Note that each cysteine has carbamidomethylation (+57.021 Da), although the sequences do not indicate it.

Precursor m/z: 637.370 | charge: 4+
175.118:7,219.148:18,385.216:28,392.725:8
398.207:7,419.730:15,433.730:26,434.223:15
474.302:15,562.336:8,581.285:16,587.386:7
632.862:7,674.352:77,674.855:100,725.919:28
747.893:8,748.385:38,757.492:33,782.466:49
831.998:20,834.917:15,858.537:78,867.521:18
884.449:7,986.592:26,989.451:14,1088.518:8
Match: RLDKNNAAVLLVDHQTGLLSLVR selected as M+1 [65%]; or RLDKNDAAVLLVDHQTGLLSLVR [25%]
Different peptides fit this precursor.
Observed mass: 2545.451 Da (M+1 peak)
Identified fragments (best match): y1 at 175.118; y4 at 474.302; y5 at 587.386; y7 at 757.492; y8 at 858.537; y9 at 986.592; y10^2 at 562.336; y13^2 at 725.919; y14^2 at 782.466; y15^2 at 831.998; y16^2 at 867.521; b3 at 385.216; b7-NH3^2 at 398.207; b8-NH3^2 at 433.730; precursor-NH3^4 at 632.862

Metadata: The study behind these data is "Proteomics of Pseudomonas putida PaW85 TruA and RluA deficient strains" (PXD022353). The sample is from Pseudomonas putida KT2440. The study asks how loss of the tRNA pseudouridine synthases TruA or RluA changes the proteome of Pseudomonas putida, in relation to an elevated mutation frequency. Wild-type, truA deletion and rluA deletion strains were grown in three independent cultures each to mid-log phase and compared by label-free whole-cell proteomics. Conditions of this sample: strain: PaW85 (KT2440 isogenic); material: whole cells; genotype: wild type; medium: M9 glucose + casamino acids; time: mid-log phase. The peptides result from digestion with trypsin. Tandem mass spectra were obtained on LTQ Orbitrap XL.